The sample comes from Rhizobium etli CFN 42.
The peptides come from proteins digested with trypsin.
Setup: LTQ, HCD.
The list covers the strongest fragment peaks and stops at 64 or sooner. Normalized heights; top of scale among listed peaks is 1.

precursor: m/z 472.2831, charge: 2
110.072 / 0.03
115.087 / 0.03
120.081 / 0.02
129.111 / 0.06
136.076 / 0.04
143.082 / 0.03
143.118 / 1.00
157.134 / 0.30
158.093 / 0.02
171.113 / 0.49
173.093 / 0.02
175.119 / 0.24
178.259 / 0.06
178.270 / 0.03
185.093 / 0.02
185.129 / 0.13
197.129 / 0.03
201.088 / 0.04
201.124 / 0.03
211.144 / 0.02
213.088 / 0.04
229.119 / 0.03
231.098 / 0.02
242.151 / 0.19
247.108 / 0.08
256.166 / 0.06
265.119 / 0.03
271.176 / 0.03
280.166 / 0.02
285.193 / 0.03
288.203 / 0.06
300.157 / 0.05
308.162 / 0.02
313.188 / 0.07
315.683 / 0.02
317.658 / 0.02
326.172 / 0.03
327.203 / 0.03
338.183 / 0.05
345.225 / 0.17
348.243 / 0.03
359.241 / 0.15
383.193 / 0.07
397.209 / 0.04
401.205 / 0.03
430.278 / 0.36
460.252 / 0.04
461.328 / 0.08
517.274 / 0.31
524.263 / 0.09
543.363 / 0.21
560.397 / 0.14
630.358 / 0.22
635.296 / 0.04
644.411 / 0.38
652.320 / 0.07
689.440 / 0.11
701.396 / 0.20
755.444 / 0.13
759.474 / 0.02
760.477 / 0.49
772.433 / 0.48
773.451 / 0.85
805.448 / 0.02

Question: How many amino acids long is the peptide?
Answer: The peptide is 9 residues long.

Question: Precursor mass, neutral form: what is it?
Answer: 942.552 Da, the result of (m/z minus 1.00728) times 2.

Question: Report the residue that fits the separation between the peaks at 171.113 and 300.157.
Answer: The gap amounts to 129.044; the matching residue is glutamate (E) at residue mass 129.043.

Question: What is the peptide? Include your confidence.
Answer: AVETIAAIR
Probability correct: 99%

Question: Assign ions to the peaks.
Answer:
175.119	y1
288.203	y2
359.241	y3
430.278	y4
543.363	y5
644.411	y6
773.451	y7
171.113	b2
300.157	b3
401.205	b4
158.093	y1-NH3
271.176	y2-NH3
755.444	y7-H2O
383.193	b4-H2O
143.118	a2
115.087	AA-CO internal
143.082	AA internal
157.134	IA-CO internal
185.129	IA internal
201.124	VE-CO internal
213.088	ET-H2O internal
229.119	VE internal
231.098	ET internal
256.166	IAA internal

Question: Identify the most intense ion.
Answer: At m/z 143.118 the ion is a2, which denotes the first 2 residues (AV), charge 1+, minus CO.

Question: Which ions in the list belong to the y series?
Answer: y1, y2, y3, y4, y5, y6 and y7.

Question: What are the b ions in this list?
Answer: b2, b3 and b4.

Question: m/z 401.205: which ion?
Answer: That's b4 at m/z 401.205, in other words the first 4 residues (AVET), charge 1+.